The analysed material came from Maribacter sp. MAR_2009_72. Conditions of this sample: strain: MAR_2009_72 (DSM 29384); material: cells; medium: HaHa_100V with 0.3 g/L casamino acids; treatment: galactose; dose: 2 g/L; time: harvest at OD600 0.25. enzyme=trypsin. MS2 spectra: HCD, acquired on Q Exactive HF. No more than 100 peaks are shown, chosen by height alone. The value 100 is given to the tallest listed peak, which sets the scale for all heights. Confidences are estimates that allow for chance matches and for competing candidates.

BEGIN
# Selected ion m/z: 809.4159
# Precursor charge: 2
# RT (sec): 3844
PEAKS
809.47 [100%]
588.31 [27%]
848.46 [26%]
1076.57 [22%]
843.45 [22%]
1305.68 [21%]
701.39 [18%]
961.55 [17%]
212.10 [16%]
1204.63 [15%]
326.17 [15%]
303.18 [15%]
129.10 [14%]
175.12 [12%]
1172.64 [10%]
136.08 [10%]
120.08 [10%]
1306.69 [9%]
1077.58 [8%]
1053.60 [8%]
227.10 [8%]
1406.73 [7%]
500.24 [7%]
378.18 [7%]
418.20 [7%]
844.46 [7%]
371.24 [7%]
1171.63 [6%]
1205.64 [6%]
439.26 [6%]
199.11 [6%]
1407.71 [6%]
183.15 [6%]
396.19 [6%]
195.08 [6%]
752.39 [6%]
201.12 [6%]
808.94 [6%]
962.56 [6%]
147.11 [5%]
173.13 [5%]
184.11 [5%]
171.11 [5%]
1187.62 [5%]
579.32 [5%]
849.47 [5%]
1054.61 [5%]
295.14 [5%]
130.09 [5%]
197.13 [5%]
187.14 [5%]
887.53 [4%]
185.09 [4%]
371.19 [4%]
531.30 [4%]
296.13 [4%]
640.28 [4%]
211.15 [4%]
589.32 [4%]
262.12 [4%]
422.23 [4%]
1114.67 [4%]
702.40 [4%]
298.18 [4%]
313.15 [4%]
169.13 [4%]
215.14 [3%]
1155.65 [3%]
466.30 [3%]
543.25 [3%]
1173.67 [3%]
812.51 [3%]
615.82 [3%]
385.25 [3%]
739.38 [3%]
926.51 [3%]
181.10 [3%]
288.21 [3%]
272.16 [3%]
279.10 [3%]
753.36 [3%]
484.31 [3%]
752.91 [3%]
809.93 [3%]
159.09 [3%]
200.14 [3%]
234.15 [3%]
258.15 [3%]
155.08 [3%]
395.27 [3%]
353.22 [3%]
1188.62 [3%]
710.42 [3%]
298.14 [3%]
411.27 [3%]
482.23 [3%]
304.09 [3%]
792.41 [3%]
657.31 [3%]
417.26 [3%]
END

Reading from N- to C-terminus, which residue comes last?
R = arginine.

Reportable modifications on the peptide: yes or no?
Negative.

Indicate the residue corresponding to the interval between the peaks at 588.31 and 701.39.
The match is leucine or isoleucine (L/I): gap 113.08, residue mass 113.08.

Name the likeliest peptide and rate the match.
NPTTQDLFIGLDAGR
ID confidence: 99%
Also possible: nothing close

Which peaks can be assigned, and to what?
120.08 (immonium F), 171.11 (internal IG), 175.12 (y1), 181.10 (internal PT-H2O), 184.11 (a2), 195.08 (b2-NH3), 199.11 (internal PT), 212.10 (b2), 295.14 (b3-H2O), 296.13 (b3-NH3), 303.18 (y3), 313.15 (b3), 396.19 (b4-H2O), 418.20 (y4), 543.25 (internal PTTQD), 588.31 (y6), 701.39 (y7), 702.40 (y7 13C), 752.39 (y14^2), 848.46 (y8), 961.55 (y9), 962.56 (y9 13C), 1076.57 (y10), 1077.58 (y10 13C), 1204.63 (y11), 1205.64 (y11 13C), 1305.68 (y12), 1306.69 (y12 13C), 1406.73 (y13)

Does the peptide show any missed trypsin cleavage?
No missed sites.

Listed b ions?
b2 and b3.